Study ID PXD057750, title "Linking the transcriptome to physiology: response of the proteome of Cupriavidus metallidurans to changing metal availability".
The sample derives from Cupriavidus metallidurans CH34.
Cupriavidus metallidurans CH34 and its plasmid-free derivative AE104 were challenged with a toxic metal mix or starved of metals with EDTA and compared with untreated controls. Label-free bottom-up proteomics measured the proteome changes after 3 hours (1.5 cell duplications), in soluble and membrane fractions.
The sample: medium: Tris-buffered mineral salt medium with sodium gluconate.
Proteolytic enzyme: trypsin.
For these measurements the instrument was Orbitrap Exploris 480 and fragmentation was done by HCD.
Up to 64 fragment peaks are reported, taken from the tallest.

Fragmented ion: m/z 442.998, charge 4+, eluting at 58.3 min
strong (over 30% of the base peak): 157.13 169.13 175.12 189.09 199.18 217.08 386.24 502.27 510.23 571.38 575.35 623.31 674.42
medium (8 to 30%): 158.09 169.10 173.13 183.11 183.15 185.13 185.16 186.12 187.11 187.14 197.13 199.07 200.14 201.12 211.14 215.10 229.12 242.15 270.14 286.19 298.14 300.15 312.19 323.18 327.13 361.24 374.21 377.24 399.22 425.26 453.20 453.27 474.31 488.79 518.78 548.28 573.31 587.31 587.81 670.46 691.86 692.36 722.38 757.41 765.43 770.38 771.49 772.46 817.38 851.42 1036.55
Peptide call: AALLQVHK[Carbamidomethyl]EVIGYDR (very likely, 90%)
Mods: carbamidomethylation on K8
Theoretical neutral mass: 1767.9632 Da
Explained intensity: 23%
Cleavages seen: 9 of 14
Protein: Uncharacterized protein (Rmet_4721, Q1LE43)
Position in protein: 24-38
Protein's organism: Cupriavidus metallidurans
Neutral mass: 1767.963 Da
Residues whose order the peaks leave open: A1-L3, L4-V6, Y13-D14
Explained peaks: y1-NH3 (158.09); y1 (175.12); internal-EVIG (399.22); y3 (453.20); y4 (510.23); y8(2+) (518.78); y9(2+) (587.31); y9(2+) M+1 (587.81); y5 (623.31); y11-H2O(2+) (691.86); y11-NH3(2+) (692.36); y6 (722.38); y12(2+) (757.41); y7 (851.42); y8 (1036.55)